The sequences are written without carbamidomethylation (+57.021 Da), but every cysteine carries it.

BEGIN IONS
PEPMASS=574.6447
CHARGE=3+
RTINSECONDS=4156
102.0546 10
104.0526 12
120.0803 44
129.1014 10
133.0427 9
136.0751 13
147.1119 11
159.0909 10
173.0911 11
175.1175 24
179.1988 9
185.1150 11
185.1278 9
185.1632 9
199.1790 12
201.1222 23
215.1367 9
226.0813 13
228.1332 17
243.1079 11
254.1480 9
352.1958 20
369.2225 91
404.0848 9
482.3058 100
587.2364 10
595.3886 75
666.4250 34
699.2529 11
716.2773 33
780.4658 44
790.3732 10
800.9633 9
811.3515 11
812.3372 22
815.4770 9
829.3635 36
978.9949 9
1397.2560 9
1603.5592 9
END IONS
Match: NQQTDEILNAILPPR, secure
Mods: none; Error: +0.9 ppm; Bonds covered: 10 of 14; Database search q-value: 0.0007; Protein: Uncharacterized protein LOC116290098 (LOC116290098, A0A6P8HD00); Neutral mass: 1720.912 Da
Interpreted peaks:
- 102.0546: imm(E)
- 175.1175: y1
- 185.1150: y3^2+
- 185.1278: int AI
- 226.0813: b2-17
- 228.1332: int LN
- 243.1079: b2
- 352.1958: y3-17
- 369.2225: y3
- 482.3058: y4
- 587.2364: b5
- 595.3886: y5
- 666.4250: y6
- 699.2529: b6-17
- 716.2773: b6
- 780.4658: y7
- 811.3515: b7-18
- 812.3372: b7-17
- 829.3635: b7

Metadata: This one is from Actinia fragacea. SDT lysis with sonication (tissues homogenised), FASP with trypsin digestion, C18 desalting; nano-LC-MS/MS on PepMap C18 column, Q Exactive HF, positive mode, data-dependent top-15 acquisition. Conditions of this sample: extract: SDT buffer protein extract, trypsin digest. Enzymatic digestion was performed using trypsin. Recorded on Q Exactive HF.